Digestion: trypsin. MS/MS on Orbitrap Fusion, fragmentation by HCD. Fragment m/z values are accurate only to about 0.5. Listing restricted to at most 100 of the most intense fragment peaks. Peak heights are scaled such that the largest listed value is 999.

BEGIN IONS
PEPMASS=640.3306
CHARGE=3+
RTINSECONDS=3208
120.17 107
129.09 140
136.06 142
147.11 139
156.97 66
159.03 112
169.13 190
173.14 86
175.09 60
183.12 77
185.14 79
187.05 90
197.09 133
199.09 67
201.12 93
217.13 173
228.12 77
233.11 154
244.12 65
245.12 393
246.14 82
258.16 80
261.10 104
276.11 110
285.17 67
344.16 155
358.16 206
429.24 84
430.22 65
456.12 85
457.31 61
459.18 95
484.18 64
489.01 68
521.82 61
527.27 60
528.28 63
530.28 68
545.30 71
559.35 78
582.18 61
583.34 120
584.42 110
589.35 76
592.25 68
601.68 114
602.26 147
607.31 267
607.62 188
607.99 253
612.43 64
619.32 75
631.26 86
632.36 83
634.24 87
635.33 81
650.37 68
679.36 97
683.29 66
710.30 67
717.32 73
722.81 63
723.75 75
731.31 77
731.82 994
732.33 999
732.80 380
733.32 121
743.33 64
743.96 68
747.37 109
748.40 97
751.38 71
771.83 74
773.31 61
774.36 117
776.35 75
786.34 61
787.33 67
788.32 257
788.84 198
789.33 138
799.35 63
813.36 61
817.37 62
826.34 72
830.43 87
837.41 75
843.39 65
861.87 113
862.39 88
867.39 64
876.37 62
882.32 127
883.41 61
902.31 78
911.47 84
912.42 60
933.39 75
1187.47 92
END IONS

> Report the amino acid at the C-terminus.
Lysine (K)

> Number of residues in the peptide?
The peptide has 17 residues.

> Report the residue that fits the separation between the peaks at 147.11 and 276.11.
Measured gap 129.00 versus residue mass 129.04: a match to glutamate (E).

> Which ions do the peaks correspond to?
immonium F 120.17, y1-H2O 129.09, immonium Y 136.06, y1 147.11, a2 169.13, b2 197.09, y4^2+ 245.12, y2-H2O 258.16, y2 276.11, b3 344.16, y3-NH3 358.16, a4 429.24, y8^2+ or y12^3+ 456.12, y11^2+ or b11^2+ 601.68, y16^3+ 607.31, y12^2+ 683.29, y13^2+ 732.33, y7 774.36, y14^2+ 788.32, b8-H2O 843.39, y15^2+ 861.87, y8 911.47, y8 13C 912.42

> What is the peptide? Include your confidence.
1) VPFIPYSGFHGDNLVEK | 99%